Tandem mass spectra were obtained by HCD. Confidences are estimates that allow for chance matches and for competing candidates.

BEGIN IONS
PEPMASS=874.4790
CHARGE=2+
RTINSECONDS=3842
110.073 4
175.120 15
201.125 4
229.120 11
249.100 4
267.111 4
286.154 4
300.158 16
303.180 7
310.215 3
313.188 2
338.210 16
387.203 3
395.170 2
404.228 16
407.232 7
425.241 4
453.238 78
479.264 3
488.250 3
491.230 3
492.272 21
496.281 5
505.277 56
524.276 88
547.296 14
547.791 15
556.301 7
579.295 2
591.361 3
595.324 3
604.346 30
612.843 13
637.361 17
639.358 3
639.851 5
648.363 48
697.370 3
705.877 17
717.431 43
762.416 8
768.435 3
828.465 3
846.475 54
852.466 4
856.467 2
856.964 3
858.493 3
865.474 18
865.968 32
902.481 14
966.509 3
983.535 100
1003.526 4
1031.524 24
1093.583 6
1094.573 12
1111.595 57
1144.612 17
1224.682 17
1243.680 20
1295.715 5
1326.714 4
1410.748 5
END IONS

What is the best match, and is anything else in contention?
(pyro)-QLLDALQHELVTTQR
Assignment confidence: very high
Other possibilities: nothing close

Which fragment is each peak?
y8	983.535
b5	524.276
b4	453.238
y9	1111.595
y4	505.277
y7	846.475
y11++	648.363
y6	717.431
p-NH3++	865.968
y5	604.346
b9	1031.524
y8++	492.272
b11	1243.680
p-H2O++	865.474
y12++	705.877
b6	637.361
y10	1224.682
b10	1144.612
int(LDA)	300.158
b3	338.210
y3	404.228
y9-NH3++	547.791
y1	175.120
y9-H2O++	547.296
b8	902.481
y10++	612.843
y9-NH3	1094.573
int(LD)	229.120
y13++	762.416
y2	303.180
y9++	556.301
y9-H2O	1093.583
a5	496.281
y11-NH3++	639.851
y12	1410.748
y11	1295.715
a4	425.241
int(HE-H2O)	249.100
int(VT)	201.125
imm(H)	110.073
y2-NH3	286.154
int(HE)	267.111
a9	1003.526
b12-H2O	1326.714
y7-H2O	828.465
int(HELV)	479.264
y4-NH3	488.250
y3-NH3	387.203
y8-NH3	966.509
y12-NH3++	697.370
a3	310.215
y11-H2O++	639.358
int(QHE)	395.170
int(ALQ)	313.188